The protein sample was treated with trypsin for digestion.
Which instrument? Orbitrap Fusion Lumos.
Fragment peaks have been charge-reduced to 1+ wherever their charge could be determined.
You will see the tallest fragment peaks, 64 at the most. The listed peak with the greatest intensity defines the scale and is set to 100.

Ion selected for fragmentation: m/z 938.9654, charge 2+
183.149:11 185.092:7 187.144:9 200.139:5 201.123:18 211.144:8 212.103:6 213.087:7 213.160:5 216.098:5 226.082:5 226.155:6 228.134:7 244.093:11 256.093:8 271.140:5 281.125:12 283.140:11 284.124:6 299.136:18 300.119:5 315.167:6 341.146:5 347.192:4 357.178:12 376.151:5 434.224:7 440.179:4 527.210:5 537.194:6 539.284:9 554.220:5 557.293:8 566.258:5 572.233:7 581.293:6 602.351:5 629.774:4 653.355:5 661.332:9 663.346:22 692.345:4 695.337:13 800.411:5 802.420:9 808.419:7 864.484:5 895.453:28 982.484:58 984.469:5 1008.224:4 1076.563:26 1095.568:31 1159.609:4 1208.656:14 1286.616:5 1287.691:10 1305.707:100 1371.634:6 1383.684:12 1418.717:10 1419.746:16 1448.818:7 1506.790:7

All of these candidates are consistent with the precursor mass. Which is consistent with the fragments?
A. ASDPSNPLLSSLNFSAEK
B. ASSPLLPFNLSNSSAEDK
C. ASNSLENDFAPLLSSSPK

Result: A, ASDPSNPLLSSLNFSAEK. Per candidate, the matched b and y ions number 15 for A, 0 for B and 0 for C.

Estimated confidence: secure
Assignments: 1305.707 y_12; 982.484 b_10; 1095.568 y_10; 895.453 b_9; 201.123 LS internal; 299.136 PSN internal; 1419.746 y_13; 1208.656 y_11; 695.337 y_6; 281.125 PSN-H2O internal; 183.149 PL-CO internal; 1287.691 y_12-H2O; 802.420 y_15(2+); 539.284 y_10-H2O(2+); 211.144 PL internal; 256.093 b_3-H2O; 185.092 PS internal; 434.224 y_4; 808.419 y_7; 228.134 LN internal; 1506.790 y_14; 572.233 b_6; 213.087 DP internal; 212.103 NP internal; 315.167 SLN internal; 581.293 y_5; 554.220 b_6-H2O; 653.355 y_12(2+); 200.139 LN-CO internal; 300.119 SDP internal; 347.192 y_3; 440.179 b_5-H2O